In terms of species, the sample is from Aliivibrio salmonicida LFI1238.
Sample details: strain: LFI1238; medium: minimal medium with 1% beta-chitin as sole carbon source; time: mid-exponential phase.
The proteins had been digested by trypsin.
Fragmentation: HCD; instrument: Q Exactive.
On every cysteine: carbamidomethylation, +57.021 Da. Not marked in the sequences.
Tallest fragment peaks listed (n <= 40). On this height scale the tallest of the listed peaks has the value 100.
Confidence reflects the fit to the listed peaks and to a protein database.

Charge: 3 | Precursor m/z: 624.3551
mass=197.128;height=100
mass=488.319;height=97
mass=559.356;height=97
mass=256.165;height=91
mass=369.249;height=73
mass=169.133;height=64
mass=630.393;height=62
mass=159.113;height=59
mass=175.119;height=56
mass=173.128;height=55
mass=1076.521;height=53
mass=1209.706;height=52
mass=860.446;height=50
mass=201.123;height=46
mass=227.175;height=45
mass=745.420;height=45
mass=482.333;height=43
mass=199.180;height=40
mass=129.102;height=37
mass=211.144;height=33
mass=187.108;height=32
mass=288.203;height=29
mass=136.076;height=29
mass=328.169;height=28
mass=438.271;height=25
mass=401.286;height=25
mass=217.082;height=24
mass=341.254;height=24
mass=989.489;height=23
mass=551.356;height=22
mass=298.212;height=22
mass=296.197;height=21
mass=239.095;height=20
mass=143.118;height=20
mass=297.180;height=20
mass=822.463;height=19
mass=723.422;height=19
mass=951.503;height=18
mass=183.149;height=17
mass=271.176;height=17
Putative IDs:
1. AAILLLSLSEDDAASIIR - 0.99
Theoretical neutral mass: 1870.0411 Da | Mass error: +1.2 ppm | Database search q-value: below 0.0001 | Organism: Aliivibrio salmonicida | Measured neutral mass: 1870.043 Da
Fragment annotation: 175.119 y(1); 288.203 y(2); 401.286 y(3); 488.319 y(4); 559.356 y(5); 630.393 y(6); 745.420 y(7); 860.446 y(8); 989.489 y(9); 1076.521 y(10); 256.165 b(3); 369.249 b(4); 482.333 b(5); 271.176 y(2)-NH3; 341.254 a(4); 173.128 int(LS-CO); 199.180 int(IL-CO); 201.123 int(LS); 217.082 int(SE); 227.175 int(IL); 298.212 int(AIL)